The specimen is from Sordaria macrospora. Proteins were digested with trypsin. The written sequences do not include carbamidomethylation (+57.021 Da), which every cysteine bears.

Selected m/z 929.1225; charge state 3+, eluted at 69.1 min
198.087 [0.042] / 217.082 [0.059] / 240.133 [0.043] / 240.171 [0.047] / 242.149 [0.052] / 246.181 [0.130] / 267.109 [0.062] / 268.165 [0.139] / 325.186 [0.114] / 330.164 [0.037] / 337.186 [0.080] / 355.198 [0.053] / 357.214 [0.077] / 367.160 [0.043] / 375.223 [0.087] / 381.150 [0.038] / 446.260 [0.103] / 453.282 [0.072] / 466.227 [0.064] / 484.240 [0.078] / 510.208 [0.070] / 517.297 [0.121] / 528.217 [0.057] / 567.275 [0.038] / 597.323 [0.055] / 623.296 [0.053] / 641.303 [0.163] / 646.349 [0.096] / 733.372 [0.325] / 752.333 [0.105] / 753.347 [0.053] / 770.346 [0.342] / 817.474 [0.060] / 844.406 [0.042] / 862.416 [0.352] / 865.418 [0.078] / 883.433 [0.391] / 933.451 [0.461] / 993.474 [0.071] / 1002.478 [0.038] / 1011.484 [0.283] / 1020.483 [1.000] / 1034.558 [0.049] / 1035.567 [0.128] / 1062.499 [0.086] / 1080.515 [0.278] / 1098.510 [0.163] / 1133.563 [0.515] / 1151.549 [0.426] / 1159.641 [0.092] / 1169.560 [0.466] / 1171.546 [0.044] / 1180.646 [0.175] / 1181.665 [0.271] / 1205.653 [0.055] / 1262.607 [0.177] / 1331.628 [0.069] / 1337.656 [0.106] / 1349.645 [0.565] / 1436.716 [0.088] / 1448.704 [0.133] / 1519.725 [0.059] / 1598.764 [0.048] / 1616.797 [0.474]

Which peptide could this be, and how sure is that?
EHNFLELQSAPAVSELSAESEAAEVK
ID confidence: almost certain

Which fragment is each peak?
217.082 internal SE
240.133 internal APA
242.149 internal LQ
246.181 y2
267.109 b2
268.165 internal PAV
330.164 internal SEL
355.198 internal PAVS
357.214 y3-H2O
375.223 y3
381.150 b3
446.260 y4
484.240 internal PAVSE
510.208 b4-H2O
517.297 y5
528.217 b4
597.323 internal PAVSEL
623.296 b5-H2O
641.303 b5
646.349 y6
733.372 y7
752.333 b6-H2O
770.346 b6
862.416 y8
865.418 b7-H2O
883.433 b7
933.451 y9
993.474 b8-H2O
1002.478 y10-H2O
1011.484 b8
1020.483 y10
1080.515 b9-H2O
1098.510 b9
1133.563 y11
1151.549 b10-H2O
1169.560 b10
1262.607 y12
1331.628 y13-H2O
1337.656 b12
1349.645 y13
1436.716 b13
1448.704 y14
1519.725 y15
1616.797 y16